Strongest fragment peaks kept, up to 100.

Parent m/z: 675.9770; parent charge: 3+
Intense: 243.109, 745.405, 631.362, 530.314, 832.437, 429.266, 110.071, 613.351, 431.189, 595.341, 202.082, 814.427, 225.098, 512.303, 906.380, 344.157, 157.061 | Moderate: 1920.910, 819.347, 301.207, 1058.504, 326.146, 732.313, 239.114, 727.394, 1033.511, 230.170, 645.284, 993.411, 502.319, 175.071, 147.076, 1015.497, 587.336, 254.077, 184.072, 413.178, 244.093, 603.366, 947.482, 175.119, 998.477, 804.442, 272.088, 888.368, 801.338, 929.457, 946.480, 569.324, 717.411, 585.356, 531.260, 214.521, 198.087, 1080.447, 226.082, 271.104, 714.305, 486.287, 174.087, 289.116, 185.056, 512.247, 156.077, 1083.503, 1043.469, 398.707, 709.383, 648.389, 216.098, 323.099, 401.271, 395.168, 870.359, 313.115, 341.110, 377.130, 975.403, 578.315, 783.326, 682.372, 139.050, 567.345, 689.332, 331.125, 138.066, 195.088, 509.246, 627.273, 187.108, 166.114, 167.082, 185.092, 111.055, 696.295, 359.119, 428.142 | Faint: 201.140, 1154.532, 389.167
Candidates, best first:
#1 [TMT6plex]-AQTTNSNSSSSSDVSTHS - 0.99
Molecular formula: C75[13C]4H129N24[15N]O37
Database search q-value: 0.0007
Source protein: CLIP-associating protein 1 (CLASP1, Q7Z460)
Neutral mass: 2024.909 Da
Peak labels: 243.109 y2, 344.157 y3, 431.189 y4, 216.098 y4++, 645.284 y6, 732.313 y7, 819.347 y8, 906.380 y9, 993.411 y10, 1080.447 y11, 301.207 b1, 429.266 b2, 530.314 b3, 631.362 b4, 745.405 b5, 832.437 b6, 946.480 b7, 1033.511 b8, 225.098 y2-H2O, 326.146 y3-H2O, 413.178 y4-H2O, 512.247 y5-H2O, 627.273 y6-H2O, 714.305 y7-H2O, 801.338 y8-H2O, 888.368 y9-H2O, 975.403 y10-H2O, 512.303 b3-H2O, 613.351 b4-H2O, 727.394 b5-H2O, 814.427 b6-H2O, 929.457 b7-NH3, 1015.497 b8-H2O, 401.271 a2, 502.319 a3, 603.366 a4, 717.411 a5, 804.442 a6, 147.076 internal SS-CO, 157.061 internal SS-H2O, 174.087 internal NS-CO, 175.071 internal SS, 184.072 internal NS-H2O, 187.108 internal VS, 202.082 internal NS, 239.114 internal TH, 271.104 internal SNS-H2O, 289.116 internal SNS, 377.130 internal SSSD, 389.167 internal SSDV, 110.071 imm H, 230.170 cleaved tag

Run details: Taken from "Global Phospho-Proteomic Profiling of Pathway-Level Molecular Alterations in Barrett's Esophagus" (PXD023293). Taxonomy: Homo sapiens. Conditions of this sample: material: esophageal biopsy; multiplexed: Barrett's esophagus, paired adjacent normal and non-Barrett's control biopsies. Cleaved with trypsin. The data come from Q Exactive HF-X. The software merged each recognised isotope cluster into one peak at charge 1.